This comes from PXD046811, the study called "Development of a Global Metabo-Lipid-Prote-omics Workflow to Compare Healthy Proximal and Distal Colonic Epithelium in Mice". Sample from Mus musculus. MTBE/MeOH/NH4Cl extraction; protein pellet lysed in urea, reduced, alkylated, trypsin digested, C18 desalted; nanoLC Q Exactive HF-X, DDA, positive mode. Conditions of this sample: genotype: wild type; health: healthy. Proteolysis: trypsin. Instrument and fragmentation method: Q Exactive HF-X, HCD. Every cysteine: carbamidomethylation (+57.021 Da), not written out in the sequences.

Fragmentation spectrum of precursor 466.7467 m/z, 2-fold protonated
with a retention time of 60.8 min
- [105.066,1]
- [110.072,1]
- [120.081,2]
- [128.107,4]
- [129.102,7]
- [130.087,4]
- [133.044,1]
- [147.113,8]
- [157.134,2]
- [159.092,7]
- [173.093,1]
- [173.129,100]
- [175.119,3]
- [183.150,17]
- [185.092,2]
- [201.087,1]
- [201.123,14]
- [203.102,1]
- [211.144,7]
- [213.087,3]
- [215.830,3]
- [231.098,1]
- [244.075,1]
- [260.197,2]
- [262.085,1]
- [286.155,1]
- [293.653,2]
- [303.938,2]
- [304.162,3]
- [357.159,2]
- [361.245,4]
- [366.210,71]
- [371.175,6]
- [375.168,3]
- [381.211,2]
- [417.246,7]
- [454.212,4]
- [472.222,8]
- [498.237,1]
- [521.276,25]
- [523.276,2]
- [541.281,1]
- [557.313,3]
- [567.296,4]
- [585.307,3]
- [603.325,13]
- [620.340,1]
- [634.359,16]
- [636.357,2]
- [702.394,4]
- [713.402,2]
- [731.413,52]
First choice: ETVWLER, probable
Mods: none
Chemical formula: C42H65N11O13
Monoisotopic mass: 931.4763 Da
Bond coverage: 5 of 6
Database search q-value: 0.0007
Observed mass: 931.479 Da
Residues the ladder does not order: E1-T2
Ions assigned:
imm(W) 159.092
y1 175.119
a2 203.102
b2-H2O 213.087
b2 231.098
y2-H2O 286.155
y4-NH3 2+ 293.653
y2 304.162
y3 417.246
b4-H2O 498.237
y4 603.325
y5 702.394